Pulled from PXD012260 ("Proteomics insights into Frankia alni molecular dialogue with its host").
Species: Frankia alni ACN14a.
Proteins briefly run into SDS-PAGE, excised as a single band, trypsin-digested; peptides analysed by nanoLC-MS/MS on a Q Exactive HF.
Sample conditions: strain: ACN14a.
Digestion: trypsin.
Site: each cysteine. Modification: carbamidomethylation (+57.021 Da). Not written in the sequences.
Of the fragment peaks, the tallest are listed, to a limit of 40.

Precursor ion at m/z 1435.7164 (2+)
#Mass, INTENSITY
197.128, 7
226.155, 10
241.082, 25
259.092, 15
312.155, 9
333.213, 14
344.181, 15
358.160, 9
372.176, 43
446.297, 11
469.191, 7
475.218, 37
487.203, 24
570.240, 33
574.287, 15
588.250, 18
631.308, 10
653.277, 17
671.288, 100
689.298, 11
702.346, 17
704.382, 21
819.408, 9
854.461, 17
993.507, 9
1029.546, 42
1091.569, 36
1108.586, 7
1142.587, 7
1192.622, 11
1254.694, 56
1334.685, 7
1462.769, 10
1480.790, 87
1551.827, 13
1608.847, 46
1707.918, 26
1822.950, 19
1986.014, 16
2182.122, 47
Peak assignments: PV internal 197.128 | PK internal 226.155 | b2-H2O 241.082 | b2 259.092 | y3 333.213 | a3 344.181 | EID internal 358.160 | b3 372.176 | y4 446.297 | b4-H2O 469.191 | PVYD internal 475.218 | b4 487.203 | b5-H2O 570.240 | PVYDV internal 574.287 | b5 588.250 | PVYDVG internal 631.308 | b6-H2O 671.288 | b6 689.298 | y6 704.382 | y7 819.408 | y16^2 854.461 | y18^2 993.507 | y9 1029.546 | y20^2 1091.569 | y22^2 1192.622 | y11 1254.694 | y13-H2O 1462.769 | y13 1480.790 | y14 1551.827 | y15 1608.847 | y16 1707.918 | y17 1822.950 | y18 1986.014 | y20 2182.122
Proposed sequence: [Acetyl]-SEIDTTPVYDVGAPEPKPIDEELSVK
Probability correct: 0.99
Modified residues: acetylation on the N-terminus
Theoretical neutral mass: 2869.4121 Da
Mass error: +2.2 ppm
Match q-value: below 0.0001
Protein match: Uncharacterized protein (FRAAL5837, Q0RDK0)
Position in protein: 2-27